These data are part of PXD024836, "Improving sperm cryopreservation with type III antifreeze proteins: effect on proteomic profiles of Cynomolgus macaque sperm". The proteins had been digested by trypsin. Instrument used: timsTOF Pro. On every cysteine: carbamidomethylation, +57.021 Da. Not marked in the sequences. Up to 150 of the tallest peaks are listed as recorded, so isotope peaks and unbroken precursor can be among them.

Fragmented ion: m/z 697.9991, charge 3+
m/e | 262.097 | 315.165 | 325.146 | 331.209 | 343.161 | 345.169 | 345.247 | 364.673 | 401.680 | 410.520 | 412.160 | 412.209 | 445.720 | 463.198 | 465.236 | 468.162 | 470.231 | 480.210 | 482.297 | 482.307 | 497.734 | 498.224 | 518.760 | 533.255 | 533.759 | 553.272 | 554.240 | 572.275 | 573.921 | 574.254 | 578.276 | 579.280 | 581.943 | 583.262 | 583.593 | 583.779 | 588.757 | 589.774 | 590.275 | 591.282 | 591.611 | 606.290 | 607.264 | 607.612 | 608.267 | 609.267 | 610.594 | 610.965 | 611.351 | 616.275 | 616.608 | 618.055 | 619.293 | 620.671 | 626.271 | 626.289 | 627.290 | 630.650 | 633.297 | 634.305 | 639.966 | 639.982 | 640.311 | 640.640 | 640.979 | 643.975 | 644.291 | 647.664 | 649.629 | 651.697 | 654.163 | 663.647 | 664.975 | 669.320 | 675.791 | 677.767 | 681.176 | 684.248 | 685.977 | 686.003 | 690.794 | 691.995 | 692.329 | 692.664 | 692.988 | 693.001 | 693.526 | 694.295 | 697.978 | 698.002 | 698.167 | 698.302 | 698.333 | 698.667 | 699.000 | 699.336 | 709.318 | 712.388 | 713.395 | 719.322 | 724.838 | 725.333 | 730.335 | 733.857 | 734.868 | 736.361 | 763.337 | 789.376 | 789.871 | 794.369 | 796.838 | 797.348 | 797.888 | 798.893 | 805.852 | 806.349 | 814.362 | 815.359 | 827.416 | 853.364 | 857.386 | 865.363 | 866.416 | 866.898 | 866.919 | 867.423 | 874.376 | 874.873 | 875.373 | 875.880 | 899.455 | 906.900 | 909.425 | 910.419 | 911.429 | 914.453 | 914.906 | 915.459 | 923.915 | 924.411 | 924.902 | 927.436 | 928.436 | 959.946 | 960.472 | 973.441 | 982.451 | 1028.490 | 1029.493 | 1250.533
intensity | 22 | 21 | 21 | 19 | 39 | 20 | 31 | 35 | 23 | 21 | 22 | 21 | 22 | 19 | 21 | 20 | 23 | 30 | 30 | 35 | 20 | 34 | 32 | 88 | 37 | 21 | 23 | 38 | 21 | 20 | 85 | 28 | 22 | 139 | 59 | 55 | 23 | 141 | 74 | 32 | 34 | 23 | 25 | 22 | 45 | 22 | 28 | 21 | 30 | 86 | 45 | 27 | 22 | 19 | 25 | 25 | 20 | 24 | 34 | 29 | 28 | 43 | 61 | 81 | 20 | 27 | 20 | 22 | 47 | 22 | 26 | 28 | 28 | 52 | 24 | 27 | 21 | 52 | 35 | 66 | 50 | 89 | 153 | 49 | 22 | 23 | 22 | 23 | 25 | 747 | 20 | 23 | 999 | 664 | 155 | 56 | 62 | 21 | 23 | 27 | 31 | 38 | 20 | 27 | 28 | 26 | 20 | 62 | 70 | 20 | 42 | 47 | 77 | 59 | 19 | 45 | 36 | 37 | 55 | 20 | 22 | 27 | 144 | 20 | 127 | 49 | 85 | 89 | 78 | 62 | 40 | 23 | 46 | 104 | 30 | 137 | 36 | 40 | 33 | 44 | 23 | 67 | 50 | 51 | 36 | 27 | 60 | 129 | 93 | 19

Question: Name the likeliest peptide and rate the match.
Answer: SSSVHQTSLHNSDTEHVVK, confident, 99%

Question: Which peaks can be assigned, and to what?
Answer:
  345.25 y3
  482.31 y4
  611.35 y5
  712.39 y6
  827.42 y7
  914.45 y8
  1028.49 y9
  733.86 y13^2+
  797.89 y14^2+
  866.42 y15^2+
  610.97 y16^3+
  639.98 y17^3+
  262.10 b3
  498.22 b5
  626.29 b6
  814.36 b8
  927.44 b9
  589.77 b11^2+
  633.30 b12^2+
  690.79 b13^2+
  805.85 b15^2+
  874.38 b16^2+
  923.92 b17^2+
  973.44 b18^2+
  725.33 y13-17^2+
  789.38 y14-17^2+
  343.16 b4-18
  480.21 b5-18
  608.27 b6-18
  709.32 b7-18
  797.35 b8-17
  909.43 b9-18
  910.42 b9-17
  796.84 b15-18^2+
  865.36 b16-18^2+
  914.91 b17-18^2+
  470.23 a5
  899.46 a9
  692.00 parent-18^3+
  692.33 parent-17^3+
  698.00 parent^3+
  590.28 b11^2+ isotope
  609.27 b6-18 isotope
  627.29 b6 isotope
  640.31 y17^3+ isotope
  692.66 parent-17^3+ isotope
  693.00 parent-17^3+ 2nd isotope
  698.33 parent^3+ isotope
  698.67 parent^3+ 2nd isotope
  699.00 parent^3+ 3rd isotope
  789.87 y14-17^2+ isotope
  815.36 b8 isotope
  866.92 y15^2+ isotope
  867.42 y15^2+ 2nd isotope
  874.87 b16^2+ isotope
  875.37 b16^2+ 2nd isotope
  875.88 b16^2+ 3rd isotope
  911.43 b9-17 isotope
  915.46 y8 isotope
  924.41 b17^2+ isotope
  928.44 b9 isotope
  1029.49 y9 isotope